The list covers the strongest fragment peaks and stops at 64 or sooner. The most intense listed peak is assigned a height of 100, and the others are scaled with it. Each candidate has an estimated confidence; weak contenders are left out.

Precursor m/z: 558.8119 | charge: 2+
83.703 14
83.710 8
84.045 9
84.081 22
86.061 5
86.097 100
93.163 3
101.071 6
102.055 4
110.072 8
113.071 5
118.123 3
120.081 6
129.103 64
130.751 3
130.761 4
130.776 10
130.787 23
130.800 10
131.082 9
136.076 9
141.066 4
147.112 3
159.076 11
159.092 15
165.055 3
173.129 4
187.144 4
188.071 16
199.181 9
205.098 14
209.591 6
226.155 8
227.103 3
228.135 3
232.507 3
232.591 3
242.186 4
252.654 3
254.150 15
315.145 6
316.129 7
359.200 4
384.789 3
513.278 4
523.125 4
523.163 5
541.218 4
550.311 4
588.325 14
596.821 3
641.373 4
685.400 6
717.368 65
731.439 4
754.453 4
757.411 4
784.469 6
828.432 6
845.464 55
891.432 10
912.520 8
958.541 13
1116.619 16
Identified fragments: y(1) +W at 205.098, y(4) +RVQ at 588.325, y(5) +E at 717.368, y(6) +K at 845.464, y(7) +L at 958.541, b(2) +GT at 159.076, b(6) at 685.400, b(7) +V at 784.469, b(8) +Q at 912.520, y(2)-H2O at 315.145, y(2)-NH3 at 316.129, y(6)-NH3 at 828.432, b(2)-H2O at 141.066, b(3)-H2O at 254.150, a(2) at 131.082, p at 1116.619, internal VQ at 228.135, internal LK at 242.186, internal ERVQ at 513.278, imm(E-H2O) at 84.045, imm(K-NH3) at 84.081, imm(L/I) at 86.097, imm(Q) at 101.071, imm(E) at 102.055, imm(W) at 159.092
Interpretation: GTLKERVQW, 99%
PTMs: none | Formula: C50H81N15O14 | Precursor mass error: +0.5 ppm | Explained intensity: 59% | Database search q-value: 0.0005 | Neutral mass: 1115.609 Da | Stretches of unproven order: G1-T2

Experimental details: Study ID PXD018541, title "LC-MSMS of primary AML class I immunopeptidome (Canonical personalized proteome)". Sample: Homo sapiens. Sample conditions: material: leukemic blasts; clinical group: acute myeloid leukemia; extract: MHC class I peptides. The peptides were analyzed without enzymatic digestion. Instrument: Q Exactive HF.